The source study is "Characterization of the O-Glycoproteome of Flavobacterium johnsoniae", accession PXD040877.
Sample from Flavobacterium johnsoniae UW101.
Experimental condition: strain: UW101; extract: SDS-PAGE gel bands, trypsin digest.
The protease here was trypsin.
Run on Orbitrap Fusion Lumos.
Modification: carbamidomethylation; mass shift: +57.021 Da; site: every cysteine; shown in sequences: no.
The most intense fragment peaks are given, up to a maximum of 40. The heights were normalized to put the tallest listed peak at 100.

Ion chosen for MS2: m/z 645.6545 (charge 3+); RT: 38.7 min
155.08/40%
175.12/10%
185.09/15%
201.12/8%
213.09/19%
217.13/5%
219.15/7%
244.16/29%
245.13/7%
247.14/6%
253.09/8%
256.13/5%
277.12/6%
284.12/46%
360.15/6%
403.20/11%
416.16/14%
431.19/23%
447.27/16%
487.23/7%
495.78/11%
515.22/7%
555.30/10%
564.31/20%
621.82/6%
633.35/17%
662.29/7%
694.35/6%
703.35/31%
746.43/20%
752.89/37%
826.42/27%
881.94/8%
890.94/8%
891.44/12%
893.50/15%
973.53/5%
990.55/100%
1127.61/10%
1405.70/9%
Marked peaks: y1 at 175.12 | y4 at 447.27 | y5 at 633.35 | y6 at 746.43 | y7 at 893.50 | y8 at 990.55 | y8++ at 495.78 | y9 at 1127.61 | y9++ at 564.31 | y10++ at 621.82 | y11 at 1405.70 | y11++ at 703.35 | y12++ at 752.89 | y13++ at 826.42 | y14++ at 890.94 | b2 at 155.08 | b3 at 284.12 | b4 at 431.19 | y8-NH3 at 973.53 | y9-H2O++ at 555.30 | y11-H2O++ at 694.35 | y14-H2O++ at 881.94 | a3 at 256.13 | a4 at 403.20 | internal-PF-CO at 217.13 | internal-FV-CO at 219.15 | internal-PF at 245.13 | internal-FV at 247.14 | internal-DH at 253.09 | internal-EF at 277.12 | internal-YDH at 416.16 | internal-VYDH at 515.22 | y14++ isotope at 891.44
Call: [Delta:H(2)C(2)]-AGEFVYDHPFLWGSKR
P(correct): 0.85
Explained intensity: 86%
Cleavages seen: 12 of 15
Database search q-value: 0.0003
Precursor neutral mass: 1933.942 Da